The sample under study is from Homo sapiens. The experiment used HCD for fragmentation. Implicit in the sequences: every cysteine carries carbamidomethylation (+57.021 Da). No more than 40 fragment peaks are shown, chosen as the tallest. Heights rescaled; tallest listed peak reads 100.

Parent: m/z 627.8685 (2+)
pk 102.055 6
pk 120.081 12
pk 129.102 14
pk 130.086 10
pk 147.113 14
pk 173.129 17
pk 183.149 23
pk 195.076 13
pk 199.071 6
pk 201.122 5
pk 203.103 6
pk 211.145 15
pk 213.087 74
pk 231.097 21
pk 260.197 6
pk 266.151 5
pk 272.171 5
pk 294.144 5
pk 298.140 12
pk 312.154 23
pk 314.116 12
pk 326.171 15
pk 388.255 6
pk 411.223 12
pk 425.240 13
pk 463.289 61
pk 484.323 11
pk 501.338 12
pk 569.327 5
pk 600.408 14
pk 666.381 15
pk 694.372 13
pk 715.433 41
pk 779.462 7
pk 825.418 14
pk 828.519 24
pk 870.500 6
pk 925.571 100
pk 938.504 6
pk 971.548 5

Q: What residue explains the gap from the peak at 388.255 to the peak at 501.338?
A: For a gap of 113.083, the match is leucine or isoleucine (L/I), with residue mass 113.084.

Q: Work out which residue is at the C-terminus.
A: K (lysine).

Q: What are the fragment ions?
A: 147.113: y1, 260.197: y2, 388.255: y3, 501.338: y4, 600.408: y5, 715.433: y6, 828.519: y7, 925.571: y8, 463.289: y8++, 231.097: b2, 129.102: y1-H2O, 130.086: y1-NH3, 213.087: b2-H2O, 312.154: b3-H2O, 102.055: a1, 203.103: a2, 173.129: internal TV-CO, 183.149: internal PL-CO, 201.122: internal TV, 211.145: internal PL, 326.171: internal PLD, 425.240: internal VPLD, 666.381: internal PLDVLQ

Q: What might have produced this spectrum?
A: ETVPLDVLQIK - 0.99

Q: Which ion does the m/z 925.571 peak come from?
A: m/z: 925.571 | Ion: y8 | Description: the last 8 residues (PLDVLQIK), charge 1+

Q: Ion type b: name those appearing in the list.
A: b2.

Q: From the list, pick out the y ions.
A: y1, y2, y3, y4, y5, y6, y7 and y8.